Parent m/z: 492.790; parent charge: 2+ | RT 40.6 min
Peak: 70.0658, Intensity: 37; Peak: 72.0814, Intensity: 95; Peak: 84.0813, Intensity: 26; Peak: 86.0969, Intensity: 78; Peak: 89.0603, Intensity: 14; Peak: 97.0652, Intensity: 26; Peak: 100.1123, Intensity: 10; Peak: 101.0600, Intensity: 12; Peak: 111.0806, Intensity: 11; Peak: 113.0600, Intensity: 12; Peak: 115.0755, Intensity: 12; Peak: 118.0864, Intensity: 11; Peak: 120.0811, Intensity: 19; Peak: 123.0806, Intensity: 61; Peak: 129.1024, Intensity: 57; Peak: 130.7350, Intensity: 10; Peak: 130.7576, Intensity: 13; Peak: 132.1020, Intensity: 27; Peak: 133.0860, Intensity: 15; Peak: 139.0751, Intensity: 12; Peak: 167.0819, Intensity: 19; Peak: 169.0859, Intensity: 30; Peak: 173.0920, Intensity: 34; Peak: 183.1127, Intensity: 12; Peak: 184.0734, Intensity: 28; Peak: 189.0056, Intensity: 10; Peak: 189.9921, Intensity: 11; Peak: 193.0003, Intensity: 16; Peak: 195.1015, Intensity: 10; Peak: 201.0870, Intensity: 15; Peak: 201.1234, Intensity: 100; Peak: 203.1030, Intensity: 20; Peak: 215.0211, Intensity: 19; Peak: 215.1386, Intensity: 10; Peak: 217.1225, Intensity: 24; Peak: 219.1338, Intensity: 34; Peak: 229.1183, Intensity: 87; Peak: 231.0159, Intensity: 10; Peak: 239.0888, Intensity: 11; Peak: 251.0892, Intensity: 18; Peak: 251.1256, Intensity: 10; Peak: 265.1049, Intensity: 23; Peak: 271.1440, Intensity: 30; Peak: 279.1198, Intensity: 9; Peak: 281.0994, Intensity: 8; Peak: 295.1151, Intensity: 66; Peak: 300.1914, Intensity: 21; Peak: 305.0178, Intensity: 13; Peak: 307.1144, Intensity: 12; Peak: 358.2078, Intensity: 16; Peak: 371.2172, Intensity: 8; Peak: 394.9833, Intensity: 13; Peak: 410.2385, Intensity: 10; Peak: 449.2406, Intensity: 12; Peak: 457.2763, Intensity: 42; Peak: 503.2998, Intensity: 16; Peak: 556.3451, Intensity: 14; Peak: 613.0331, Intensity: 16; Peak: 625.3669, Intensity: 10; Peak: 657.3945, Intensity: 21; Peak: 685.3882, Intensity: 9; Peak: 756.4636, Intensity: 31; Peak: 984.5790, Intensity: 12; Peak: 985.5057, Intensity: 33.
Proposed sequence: VEVTKQPAI
Estimated confidence: almost certain, 99%
Lower-ranked matches: -
Modifications: none; Molecular formula: C44H77N11O14; Theoretical neutral mass: 983.5651 Da; Protein: ATP-dependent RNA helicase A (DHX9, Q08211); Observed mass: 983.565 Da; Order taken from the database: V1-E2, K5-Q6, P7-A8
Explained peaks: 201.12 = a2, 72.08 = immonium V, 229.12 = b2, 86.10 = immonium L/I, 457.28 = internal VTKQ, 70.07 = immonium P, 756.46 = y7, 132.10 = y1, 84.08 = immonium K-NH3, 300.19 = y3, 657.39 = y6, 358.21 = internal TKQ, 556.35 = y5, 984.58 = precursor, 410.24 = y4-H2O, 685.39 = b6

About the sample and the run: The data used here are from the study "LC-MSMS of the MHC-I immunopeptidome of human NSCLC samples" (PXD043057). Sample organism: Homo sapiens. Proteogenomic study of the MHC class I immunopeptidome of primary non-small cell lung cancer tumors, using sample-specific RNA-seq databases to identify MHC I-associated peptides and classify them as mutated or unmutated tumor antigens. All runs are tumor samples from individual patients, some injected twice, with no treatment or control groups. Conditions of this sample: material: lung tumor tissue; clinical group: non-small cell lung carcinoma; extract: MHC class I immunoprecipitation (W6/32), eluted peptides. The experiment did not involve protease digestion of the sample. Analysis was carried out on orbitrap.